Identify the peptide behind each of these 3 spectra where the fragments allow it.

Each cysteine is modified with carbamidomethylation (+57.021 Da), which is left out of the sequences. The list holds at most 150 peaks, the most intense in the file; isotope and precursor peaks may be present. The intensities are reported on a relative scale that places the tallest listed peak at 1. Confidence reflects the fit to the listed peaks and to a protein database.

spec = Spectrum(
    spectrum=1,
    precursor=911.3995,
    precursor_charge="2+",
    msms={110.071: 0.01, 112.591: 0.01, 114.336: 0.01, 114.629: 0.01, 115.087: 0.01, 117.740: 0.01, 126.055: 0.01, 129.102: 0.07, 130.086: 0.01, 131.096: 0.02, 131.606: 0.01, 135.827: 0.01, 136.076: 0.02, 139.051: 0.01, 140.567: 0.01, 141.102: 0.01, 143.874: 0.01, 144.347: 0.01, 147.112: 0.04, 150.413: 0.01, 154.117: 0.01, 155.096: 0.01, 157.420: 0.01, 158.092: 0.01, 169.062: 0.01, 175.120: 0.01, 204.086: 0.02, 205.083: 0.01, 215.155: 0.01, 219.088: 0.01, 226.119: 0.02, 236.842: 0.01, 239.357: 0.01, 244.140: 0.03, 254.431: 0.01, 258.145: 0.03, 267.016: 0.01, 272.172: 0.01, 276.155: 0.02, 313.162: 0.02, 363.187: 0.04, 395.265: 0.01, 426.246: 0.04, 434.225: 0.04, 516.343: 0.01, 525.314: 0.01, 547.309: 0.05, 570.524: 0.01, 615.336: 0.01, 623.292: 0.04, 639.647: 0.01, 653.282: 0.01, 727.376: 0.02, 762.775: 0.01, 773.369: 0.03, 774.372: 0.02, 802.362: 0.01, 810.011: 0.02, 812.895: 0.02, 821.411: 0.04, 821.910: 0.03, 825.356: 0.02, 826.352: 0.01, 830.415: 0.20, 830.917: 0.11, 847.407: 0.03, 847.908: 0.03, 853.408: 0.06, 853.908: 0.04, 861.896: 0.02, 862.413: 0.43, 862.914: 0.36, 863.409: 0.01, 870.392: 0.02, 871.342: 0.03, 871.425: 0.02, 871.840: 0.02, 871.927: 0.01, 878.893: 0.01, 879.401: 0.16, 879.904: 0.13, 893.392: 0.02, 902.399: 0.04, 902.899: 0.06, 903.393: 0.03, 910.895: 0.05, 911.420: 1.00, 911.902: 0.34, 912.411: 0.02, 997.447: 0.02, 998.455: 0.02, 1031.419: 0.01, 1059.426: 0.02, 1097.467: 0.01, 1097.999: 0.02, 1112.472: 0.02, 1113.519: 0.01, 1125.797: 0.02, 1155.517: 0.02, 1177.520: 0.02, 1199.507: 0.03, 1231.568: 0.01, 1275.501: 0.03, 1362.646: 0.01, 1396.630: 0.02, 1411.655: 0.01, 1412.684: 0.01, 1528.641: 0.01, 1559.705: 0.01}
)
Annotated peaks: 862.41 precursor-H3PO4^2, 862.91 precursor-H3PO4^2 13C, 879.40 precursor-CH4SO^2, 879.90 precursor-CH4SO^2 13C, 129.10 y1-H2O, 902.90 precursor-H2O^2 13C, 547.31 y5, 363.19 y3, 434.23 y4, 902.40 precursor-H2O^2, 147.11 y1, 623.29 b5, 426.25 b4-H3PO4, 903.39 precursor-H2O^2 13C2, 1275.50 b11, 1199.51 y11, 244.14 b2, 258.15 y2-H2O, 313.16 b3-H3PO4, 1112.47 y10, 825.36 b7, 1177.52 b11-H3PO4, 727.38 b7-H3PO4, 1059.43 b9, 997.45 y9, 276.16 y2, 998.46 y9 13C, 130.09 y1-NH3, 1411.66 y13, 863.41 precursor-H3PO4^2 13C2, 1031.42 a9, 1528.64 b14-H2O, 826.35 b7 13C, 525.31 b5-H3PO4
Proposed sequence: RSS(ph)IVSDM(ox)STDLASEK, fairly high or RS(ph)SIVSDM(ox)STDLASEK, very low
Localization is not certain.
Calculated mass: 1820.7863 Da | Precursor mass error: -1.0 ppm | Neutral mass: 1820.784 Da | Order not shown by the fragments: R1-S2, I4-V5, M8-S9, T10-D11

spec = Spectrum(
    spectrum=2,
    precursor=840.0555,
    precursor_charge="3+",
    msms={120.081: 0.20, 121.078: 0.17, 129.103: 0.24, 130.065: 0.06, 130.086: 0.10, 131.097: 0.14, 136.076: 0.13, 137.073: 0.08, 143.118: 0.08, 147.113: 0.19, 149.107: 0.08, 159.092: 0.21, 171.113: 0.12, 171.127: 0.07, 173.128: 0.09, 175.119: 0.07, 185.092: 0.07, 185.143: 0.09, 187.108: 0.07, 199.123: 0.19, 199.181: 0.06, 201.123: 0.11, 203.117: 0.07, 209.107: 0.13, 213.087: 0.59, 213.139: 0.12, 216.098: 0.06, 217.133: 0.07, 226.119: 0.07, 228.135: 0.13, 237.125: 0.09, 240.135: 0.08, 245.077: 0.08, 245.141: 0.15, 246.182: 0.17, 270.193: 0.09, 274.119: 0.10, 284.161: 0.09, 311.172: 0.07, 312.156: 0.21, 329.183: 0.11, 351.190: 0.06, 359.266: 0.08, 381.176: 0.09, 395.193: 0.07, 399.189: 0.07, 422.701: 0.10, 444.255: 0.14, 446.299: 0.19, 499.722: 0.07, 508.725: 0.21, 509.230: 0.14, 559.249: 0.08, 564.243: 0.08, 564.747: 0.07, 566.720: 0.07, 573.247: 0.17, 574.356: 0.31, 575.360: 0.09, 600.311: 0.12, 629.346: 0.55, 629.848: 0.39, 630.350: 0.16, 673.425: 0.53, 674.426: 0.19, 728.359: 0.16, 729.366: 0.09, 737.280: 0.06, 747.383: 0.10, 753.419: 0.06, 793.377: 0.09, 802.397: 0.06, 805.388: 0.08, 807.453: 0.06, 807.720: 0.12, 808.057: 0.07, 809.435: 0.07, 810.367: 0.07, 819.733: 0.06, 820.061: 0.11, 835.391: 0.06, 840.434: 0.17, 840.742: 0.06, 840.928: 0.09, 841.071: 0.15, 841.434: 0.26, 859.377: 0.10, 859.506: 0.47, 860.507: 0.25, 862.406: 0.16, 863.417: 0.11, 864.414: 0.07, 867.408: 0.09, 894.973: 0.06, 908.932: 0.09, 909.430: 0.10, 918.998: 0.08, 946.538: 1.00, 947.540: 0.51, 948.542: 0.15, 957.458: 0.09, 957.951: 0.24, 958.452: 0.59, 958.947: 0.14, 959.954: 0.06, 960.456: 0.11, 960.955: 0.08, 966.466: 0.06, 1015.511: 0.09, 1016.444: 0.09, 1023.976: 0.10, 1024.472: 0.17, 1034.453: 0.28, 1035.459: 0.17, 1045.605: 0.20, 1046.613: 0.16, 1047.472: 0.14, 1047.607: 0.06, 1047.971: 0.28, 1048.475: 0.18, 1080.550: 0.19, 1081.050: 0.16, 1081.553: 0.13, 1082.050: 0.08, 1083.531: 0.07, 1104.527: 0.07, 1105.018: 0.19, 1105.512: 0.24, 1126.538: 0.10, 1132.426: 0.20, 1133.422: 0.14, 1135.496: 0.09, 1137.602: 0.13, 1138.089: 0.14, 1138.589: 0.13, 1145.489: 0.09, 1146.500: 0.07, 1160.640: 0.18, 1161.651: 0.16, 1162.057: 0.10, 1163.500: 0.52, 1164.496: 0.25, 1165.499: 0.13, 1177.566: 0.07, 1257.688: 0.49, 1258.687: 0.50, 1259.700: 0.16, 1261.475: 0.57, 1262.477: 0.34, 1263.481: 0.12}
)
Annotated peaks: 946.54 y8, 213.09 internal PD, 1261.48 b11, 629.35 y11^2, 673.43 y6, 1163.50 b11-H3PO4, 947.54 y8 13C, 1258.69 y11 13C, 1257.69 y11, 859.51 y7, 629.85 y11^2 13C, 1262.48 b11 13C, 574.36 y5, 1034.45 b10-H3PO4, 1164.50 b11-H3PO4 13C, 860.51 y7 13C, 129.10 y1-H2O, 312.16 internal PDV, 159.09 Imm-W, 1045.61 y9, 1132.43 b10, 120.08 Imm-F, 446.30 y4, 147.11 y1, 674.43 y6 13C, 1160.64 y10, 246.18 y2, 1035.46 b10-H3PO4 13C, 1046.61 y9 13C, 862.41 b8-H3PO4, 1259.70 y11 13C2, 630.35 y11^2 13C2, 1161.65 y10 13C, 948.54 y8 13C2, 1133.42 b10 13C, 444.26 b4, 228.14 internal VQ, 1165.50 b11-H3PO4 13C2, 1263.48 b11 13C2, 600.31 b6-H3PO4, 201.12 internal SL, 863.42 b8-H3PO4 13C, 329.18 internal QSL, 747.38 b7-H3PO4, 274.12 internal SW, 130.09 y1-NH3, 173.13 internal SL-CO, 270.19 b2, 575.36 y5 13C, 245.08 internal DE, 359.27 y3, 566.72 b10^2, 185.09 internal PD-CO, 187.11 internal VS, 399.19 internal PDVS, 864.41 b8-H3PO4 13C2, 311.17 internal QSL-H2O, 216.10 internal QS, 737.28 b13^2, 1047.61 y9 13C2
Proposed sequence: LRSSS(ph)SFDGDEPDVSWVQSLVK, low or LRSSSS(ph)FDGDEPDVSWVQSLVK, very low or LRSS(ph)SSFDGDEPDVSWVQSLVK, very low or LRS(ph)SSSFDGDEPDVSWVQSLVK, very low
Localization is not certain.
Neutral mass: 2517.145 Da

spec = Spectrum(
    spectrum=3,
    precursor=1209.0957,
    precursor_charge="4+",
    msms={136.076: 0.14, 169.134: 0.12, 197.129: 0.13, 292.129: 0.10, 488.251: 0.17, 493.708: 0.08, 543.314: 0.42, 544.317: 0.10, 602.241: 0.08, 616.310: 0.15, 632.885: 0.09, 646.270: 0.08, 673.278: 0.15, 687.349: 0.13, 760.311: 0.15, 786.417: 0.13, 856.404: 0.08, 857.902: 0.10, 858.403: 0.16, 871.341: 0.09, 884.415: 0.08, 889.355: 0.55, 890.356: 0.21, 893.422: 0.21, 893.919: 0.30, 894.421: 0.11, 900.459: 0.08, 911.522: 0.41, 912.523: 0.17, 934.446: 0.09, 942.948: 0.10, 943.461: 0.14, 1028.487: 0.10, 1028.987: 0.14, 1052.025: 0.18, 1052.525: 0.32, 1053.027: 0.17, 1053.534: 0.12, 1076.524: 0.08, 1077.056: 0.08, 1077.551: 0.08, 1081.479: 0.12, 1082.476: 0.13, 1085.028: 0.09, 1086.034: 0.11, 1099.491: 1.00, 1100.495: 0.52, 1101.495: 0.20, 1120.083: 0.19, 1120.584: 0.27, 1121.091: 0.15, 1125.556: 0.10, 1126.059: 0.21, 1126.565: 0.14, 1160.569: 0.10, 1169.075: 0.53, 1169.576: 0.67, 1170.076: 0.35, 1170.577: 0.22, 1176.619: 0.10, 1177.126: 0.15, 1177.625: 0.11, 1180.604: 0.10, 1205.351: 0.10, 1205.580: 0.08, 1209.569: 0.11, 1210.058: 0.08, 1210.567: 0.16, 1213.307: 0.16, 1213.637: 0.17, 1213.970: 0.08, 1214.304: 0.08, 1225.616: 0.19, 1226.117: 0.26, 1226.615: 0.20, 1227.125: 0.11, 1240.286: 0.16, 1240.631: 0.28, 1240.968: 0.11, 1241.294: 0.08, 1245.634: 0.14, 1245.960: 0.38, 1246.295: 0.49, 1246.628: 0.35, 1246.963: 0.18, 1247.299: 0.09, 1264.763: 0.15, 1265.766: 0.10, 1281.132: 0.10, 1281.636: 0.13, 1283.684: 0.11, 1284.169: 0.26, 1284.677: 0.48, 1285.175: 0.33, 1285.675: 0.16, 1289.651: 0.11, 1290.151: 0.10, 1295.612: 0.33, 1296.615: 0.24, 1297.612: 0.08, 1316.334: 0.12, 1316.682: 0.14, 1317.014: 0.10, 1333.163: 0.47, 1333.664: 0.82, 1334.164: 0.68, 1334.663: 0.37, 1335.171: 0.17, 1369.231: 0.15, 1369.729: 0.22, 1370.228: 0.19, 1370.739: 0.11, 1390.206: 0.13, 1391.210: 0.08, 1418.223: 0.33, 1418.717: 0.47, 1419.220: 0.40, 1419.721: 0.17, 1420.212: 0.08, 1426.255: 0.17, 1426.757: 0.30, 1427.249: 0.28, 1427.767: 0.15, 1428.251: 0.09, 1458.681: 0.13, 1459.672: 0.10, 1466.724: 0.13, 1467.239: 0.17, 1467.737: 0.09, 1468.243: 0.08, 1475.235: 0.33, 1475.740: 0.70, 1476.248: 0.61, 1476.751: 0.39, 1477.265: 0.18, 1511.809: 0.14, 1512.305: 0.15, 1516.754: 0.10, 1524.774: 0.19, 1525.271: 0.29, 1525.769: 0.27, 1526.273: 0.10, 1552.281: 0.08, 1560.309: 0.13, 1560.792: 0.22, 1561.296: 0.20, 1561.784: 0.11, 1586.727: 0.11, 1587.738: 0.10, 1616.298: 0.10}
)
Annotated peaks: 1099.49 b10, 1333.66 y24^2 13C, 1475.74 y27^2 13C, 1334.16 y24^2 13C2, 1169.58 y21^2 13C, 1476.25 y27^2 13C2, 889.36 b8, 1169.08 y21^2, 1100.50 b10 13C, 1246.30 y34^3 13C2, 1284.68 y24-H3PO4^2 13C, 1333.16 y24^2, 1418.72 y26^2 13C, 543.31 y5, 911.52 y9, 1419.22 y26^2 13C2, 1476.75 y27^2 13C3, 1245.96 y34^3 13C, 1334.66 y24^2 13C3, 1170.08 y21^2 13C2, 1246.63 y34^3 13C3, 1418.22 y26^2, 1295.61 b12, 1285.18 y24-H3PO4^2 13C2, 1475.24 y27^2, 1052.53 y19^2 13C, 893.92 b16^2 13C, 1426.76 y27-H3PO4^2 13C, 1525.27 y28^2 13C, 1427.25 y27-H3PO4^2 13C2, 1525.77 y28^2 13C2, 1120.58 y21-H3PO4^2 13C, 1226.12 y22^2 13C, 1284.17 y24-H3PO4^2, 1296.62 b12 13C, 1170.58 y21^2 13C3, 1369.73 y26-H3PO4^2 13C, 893.42 b16^2, 890.36 b8 13C, 1126.06 y20^2 13C, 1226.62 y22^2 13C2, 1101.50 b10 13C2, 1225.62 y22^2, 1120.08 y21-H3PO4^2, 1370.23 y26-H3PO4^2 13C2, 1524.77 y28^2, 1052.03 y19^2, 1426.26 y27-H3PO4^2, 912.52 y9 13C, 1467.24 y27-NH3^2 13C, 488.25 internal PVYQ, 1053.03 y19^2 13C2, 1419.72 y26^2 13C3, 858.40 b15^2 13C, 1285.68 y24-H3PO4^2 13C3, 1121.09 y21-H3PO4^2 13C2, 673.28 b6, 616.31 internal PVYQQ, 1177.13 y22-H3PO4^2 13C, 760.31 b7, 1264.76 y12, 1369.23 y26-H3PO4^2, 1427.77 y27-H3PO4^2 13C3, 943.46 b17^2 13C, 1028.99 b19^2 13C, 136.08 Imm-Y, 1126.57 y20^2 13C2, 1245.63 y34^3, 1458.68 b13, 1082.48 b10-NH3, 1281.64 y23-NH3^2 13C, 1466.72 y27-NH3^2, 687.35 internal PVYQQA, 197.13 internal PV, 1081.48 b10-H2O, 1053.53 y19^2 13C3, 169.13 internal PV-CO, 894.42 b16^2 13C2, 1289.65 y23^2, 1370.74 y26-H3PO4^2 13C3, 1177.63 y22-H3PO4^2 13C2, 1227.13 y22^2 13C3, 1586.73 b14, 942.95 b17^2, 1459.67 b13 13C, 544.32 y5 13C, 1587.74 b14 13C, 292.13 internal YQ, 1160.57 y21-NH3^2, 857.90 b15^2, 1125.56 y20^2, 1526.27 y28^2 13C3, 1265.77 y12 13C, 1176.62 y22-H3PO4^2, 1281.13 y23-NH3^2, 1028.49 b19^2, 1290.15 y23^2 13C, 1467.74 y27-NH3^2 13C2, 632.89 y12^2, 934.45 b17-NH3^2, 871.34 b8-H2O, 1085.03 b20^2, 493.71 b9^2, 1468.24 y27-NH3^2 13C3, 1076.52 b20-NH3^2, 1297.61 b12 13C2, 884.42 b16-H2O^2, 602.24 b5
Proposed sequence: NEKDDASEPLPVYQQAVNGISQISFGEEENLS(ph)PKKPATVPEVAK, high
Calculated mass: 4832.3434 Da | Precursor mass error: +2.1 ppm | Neutral mass: 4832.354 Da | Order not shown by the fragments: N1-D5, P11-V12, G26-S32, P33-K35, P36-V39, P40-K44

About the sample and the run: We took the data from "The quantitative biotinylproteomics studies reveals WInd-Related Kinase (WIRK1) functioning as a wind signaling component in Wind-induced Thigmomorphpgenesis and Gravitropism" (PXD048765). Biological source: Arabidopsis thaliana. Arabidopsis transgenic plants expressing TurboID alone or fused to MKK1 or MKK2 were grown with biotin and estradiol, given a short wind treatment, and analysed by proximity-labeling biotinylproteomics with 15N/14N metabolic labeling. The aim was to find proteins near MKK1 and MKK2 in wind force signaling. Analysis was carried out on Orbitrap Fusion Lumos.